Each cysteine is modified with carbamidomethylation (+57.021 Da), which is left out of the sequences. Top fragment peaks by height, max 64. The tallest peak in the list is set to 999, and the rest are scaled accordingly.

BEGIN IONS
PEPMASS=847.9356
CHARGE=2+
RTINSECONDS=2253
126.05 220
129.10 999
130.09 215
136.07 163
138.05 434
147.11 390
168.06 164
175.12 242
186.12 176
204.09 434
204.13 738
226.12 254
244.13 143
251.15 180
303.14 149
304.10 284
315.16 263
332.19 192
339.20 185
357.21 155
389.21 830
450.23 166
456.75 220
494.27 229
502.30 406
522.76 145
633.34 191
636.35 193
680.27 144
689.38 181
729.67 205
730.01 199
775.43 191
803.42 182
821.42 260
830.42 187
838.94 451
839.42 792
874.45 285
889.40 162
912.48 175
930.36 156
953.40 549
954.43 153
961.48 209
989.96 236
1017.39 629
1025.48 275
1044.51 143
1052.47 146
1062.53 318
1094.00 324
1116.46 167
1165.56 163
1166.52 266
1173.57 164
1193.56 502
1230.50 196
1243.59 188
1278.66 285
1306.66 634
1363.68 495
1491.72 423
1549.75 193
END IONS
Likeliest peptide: YRQQLNASTMLGQGK - confident
Elemental formula: C71H119N23O23S
Intensity explained: 54%
Cleavages seen: 10 of 14
Residues whose order the peaks leave open: Y1-L5
Identified fragments: 147.11 y1; 204.13 y2; 332.19 y3; 389.21 y4; 502.30 y5; 633.34 y6; 821.42 y8; 689.38 b5; 803.42 b6; 874.45 b7; 961.48 b8; 1062.53 b9; 1193.56 b10; 1306.66 b11; 1363.68 b12; 1491.72 b13; 129.10 y1-H2O; 130.09 y1-NH3; 186.12 y2-H2O; 315.16 y3-NH3; 303.14 b2-NH3; 1044.51 b9-H2O; 522.76 b9-H2O²⁺; 1278.66 a11; 838.94 parent-H2O²⁺; 839.42 parent-NH3²⁺; 136.07 imm Y
Probable co-eluting peptide: DKIHAAGFMTEVDTDHGDTLNKK (3+), giving 244.13 b2; 357.21 b3; 494.27 b4; 636.35 b6; 775.43 y7; 912.48 y8; 1243.59 y11

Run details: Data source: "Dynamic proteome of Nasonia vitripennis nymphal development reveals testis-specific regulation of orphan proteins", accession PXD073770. Sample: Nasonia vitripennis. Digestion protease: trypsin. Instrument for these spectra: Q Exactive HF.